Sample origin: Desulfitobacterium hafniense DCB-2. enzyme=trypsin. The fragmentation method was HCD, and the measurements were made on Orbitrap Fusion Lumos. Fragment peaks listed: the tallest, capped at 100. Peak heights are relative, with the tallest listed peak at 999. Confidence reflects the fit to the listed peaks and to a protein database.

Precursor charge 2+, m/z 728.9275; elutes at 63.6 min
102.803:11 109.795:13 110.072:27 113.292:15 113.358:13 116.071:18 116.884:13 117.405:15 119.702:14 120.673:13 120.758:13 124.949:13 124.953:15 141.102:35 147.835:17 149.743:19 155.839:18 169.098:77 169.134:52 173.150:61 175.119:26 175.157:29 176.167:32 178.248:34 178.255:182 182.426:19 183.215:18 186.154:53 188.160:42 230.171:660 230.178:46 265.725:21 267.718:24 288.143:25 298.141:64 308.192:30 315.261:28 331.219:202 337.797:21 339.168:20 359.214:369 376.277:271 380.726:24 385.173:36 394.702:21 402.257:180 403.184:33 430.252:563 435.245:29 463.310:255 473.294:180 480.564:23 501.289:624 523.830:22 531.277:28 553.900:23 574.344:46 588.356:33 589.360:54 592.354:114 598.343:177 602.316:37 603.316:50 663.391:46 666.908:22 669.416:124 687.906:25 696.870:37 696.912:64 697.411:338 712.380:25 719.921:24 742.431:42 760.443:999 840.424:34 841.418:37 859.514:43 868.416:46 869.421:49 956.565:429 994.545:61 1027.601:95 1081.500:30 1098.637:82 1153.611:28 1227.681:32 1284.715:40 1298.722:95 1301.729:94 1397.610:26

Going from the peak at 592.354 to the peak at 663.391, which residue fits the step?
The separation is 71.037, consistent with alanine (A) at residue mass 71.037.

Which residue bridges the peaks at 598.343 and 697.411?
For a gap of 99.068, the match is valine (V), with residue mass 99.068.

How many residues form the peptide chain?
It contains 10 residues.

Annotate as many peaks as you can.
int. AP-CO (141.102) | int. AP (169.098) | tag ion (230.171) | int. PAE (298.141) | a1 (331.219) | b1 (359.214) | y1 (376.277) | y5++ (380.726) | int. PAES (385.173) | a2 (402.257) | b2 (430.252) | y2 (463.310) | a3 (473.294) | b3 (501.289) | y3-H2O (574.344) | y3 (592.354) | b4 (598.343) | y4 (663.391) | a5 (669.416) | b5 (697.411) | p-H2O++ (719.921) | y5-H2O (742.431) | y5 (760.443) | y6 (859.514) | y7 (956.565) | b8 (994.545) | y8 (1027.601) | y9 (1098.637)

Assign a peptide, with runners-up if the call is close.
{"(+229.16)-EAAPVPAESK(+229.16)": "99%"}

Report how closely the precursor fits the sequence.
Taking 728.9242 as the calculated m/z, the error equals +4.5 ppm.

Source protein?
DNA polymerase III PolC-type (polC, B8FYI4), residues 194 to 203.